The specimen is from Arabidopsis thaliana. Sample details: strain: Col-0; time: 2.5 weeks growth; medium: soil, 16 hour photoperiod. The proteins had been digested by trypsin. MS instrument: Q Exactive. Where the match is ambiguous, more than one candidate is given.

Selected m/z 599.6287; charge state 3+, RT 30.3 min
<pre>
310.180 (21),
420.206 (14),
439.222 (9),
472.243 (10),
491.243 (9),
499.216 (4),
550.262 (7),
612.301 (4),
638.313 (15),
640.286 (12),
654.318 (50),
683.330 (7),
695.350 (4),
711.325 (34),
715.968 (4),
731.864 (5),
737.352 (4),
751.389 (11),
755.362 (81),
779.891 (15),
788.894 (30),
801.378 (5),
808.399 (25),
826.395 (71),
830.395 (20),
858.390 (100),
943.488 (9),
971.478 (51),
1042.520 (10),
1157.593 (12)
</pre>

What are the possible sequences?
GYGGPHAAFLATSQEYK
Confidence: 0.99
Next best: none found

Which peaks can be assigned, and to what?
b9: 858.390
y6: 755.362
y7: 826.395
b10: 971.478
y5: 654.318
b8: 711.325
y15++: 788.894
y7-H2O: 808.399
y2: 310.180
a9: 830.395
y15-H2O++: 779.891
y10: 1157.593
b7: 640.286
y14-H2O++: 751.389
b11: 1042.520
a10: 943.488
y3: 439.222
y4-NH3: 550.262
a8: 683.330
y13++: 731.864
y6-H2O: 737.352

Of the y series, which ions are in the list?
y2, y3, y5, y6, y7, y10, y13 and y15.

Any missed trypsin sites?
Missed cleavages: none.

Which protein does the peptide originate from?
Glycine dehydrogenase (decarboxylating) 1, mitochondrial (GLDP1, Q94B78), residues 345 to 361 (shared; other genes: 7).

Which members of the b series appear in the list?
b7, b8, b9, b10 and b11.